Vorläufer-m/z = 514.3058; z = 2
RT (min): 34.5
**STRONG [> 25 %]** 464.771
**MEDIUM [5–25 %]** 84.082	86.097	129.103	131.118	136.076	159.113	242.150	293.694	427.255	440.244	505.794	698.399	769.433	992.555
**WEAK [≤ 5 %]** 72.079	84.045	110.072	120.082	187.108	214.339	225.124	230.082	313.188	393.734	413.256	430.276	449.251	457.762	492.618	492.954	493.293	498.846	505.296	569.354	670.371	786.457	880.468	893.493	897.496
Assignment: IQAERVRGV
ID confidence: confident
Other candidates: none
Calculated mass: 1026.5934 Da | Mass error: +3.5 ppm | Share of listed intensity explained: 40% | Bond coverage: 6 of 8 | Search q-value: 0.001 | Protein: Spectrin beta chain, non-erythrocytic 1 (SPTBN1, Q01082) | Position in protein: 579-587 | Taxon: Homo sapiens | Measured neutral mass: 1026.597 Da | Stretches of unproven order: V6-R7, G8-V9
Matched peaks: 72.079 Imm-V, 84.045 Imm-E-H2O, 86.097 Imm-L/I, 225.124 b2-NH3+, 242.150 b2+, 293.694 y5++, 313.188 b3+, 393.734 y7++, 413.256 y4-NH3+, 427.255 b7++, 430.276 y4+, 449.251 y8-NH3++, 457.762 y8++, 505.296 prec-H2O++, 505.794 prec-NH3++, 569.354 y5-NH3+, 698.399 y6-NH3+, 769.433 y7-NH3+, 786.457 y7+, 893.493 b8-NH3+, 897.496 y8-NH3+

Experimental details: The sample is from Homo sapiens. Recorded for this sample: extract: MHC class I immunoprecipitated peptides. Note that the peptides were measured with no protease digestion. The mass spectrometer used for acquisition was orbitrap.